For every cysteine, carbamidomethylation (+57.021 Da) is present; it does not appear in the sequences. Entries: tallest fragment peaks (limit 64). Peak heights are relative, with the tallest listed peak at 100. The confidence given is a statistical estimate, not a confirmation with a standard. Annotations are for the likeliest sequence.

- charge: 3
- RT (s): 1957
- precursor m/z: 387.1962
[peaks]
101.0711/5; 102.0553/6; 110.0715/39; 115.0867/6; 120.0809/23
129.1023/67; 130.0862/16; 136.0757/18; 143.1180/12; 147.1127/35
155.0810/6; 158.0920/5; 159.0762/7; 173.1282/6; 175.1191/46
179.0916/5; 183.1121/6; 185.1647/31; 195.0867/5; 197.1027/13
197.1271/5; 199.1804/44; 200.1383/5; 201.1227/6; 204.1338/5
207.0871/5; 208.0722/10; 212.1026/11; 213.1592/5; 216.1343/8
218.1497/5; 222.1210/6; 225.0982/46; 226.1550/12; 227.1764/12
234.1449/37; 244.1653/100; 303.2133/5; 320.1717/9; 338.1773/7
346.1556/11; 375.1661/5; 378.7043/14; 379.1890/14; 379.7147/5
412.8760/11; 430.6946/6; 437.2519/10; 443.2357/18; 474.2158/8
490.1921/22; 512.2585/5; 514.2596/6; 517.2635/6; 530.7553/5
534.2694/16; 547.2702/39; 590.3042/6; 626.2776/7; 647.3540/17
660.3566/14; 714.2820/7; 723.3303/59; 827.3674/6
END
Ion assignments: 129.1023 = y1-H2O; 723.3303 = y6; 110.0715 = imm. H; 234.1449 = y2; 147.1127 = y1; 185.1647 = a2; 490.1921 = internal PNYD; 136.0757 = imm. Y; 130.0862 = y1-NH3; 437.2519 = b4; 216.1343 = y2-H2O; 474.2158 = y8^2+; 626.2776 = y5; 430.6946 = y7^2+; 530.7553 = y9^2+; 213.1592 = b2; 375.1661 = internal PNY
ID: VISHPNYDSK - 0.99
Theoretical neutral mass: 1158.5669 Da | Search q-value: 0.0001 | Protein match: Transmembrane protease serine 2 (Tmprss2, Q9JIQ8) | Position in protein: 329-338

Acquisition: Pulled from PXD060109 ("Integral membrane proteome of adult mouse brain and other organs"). Sampled organism(s): Mus musculus. Conditions of this sample: genotype: wild type; material: bladder; extract: integral membrane fraction (carbonate-extracted); time: adult. Protease: trypsin.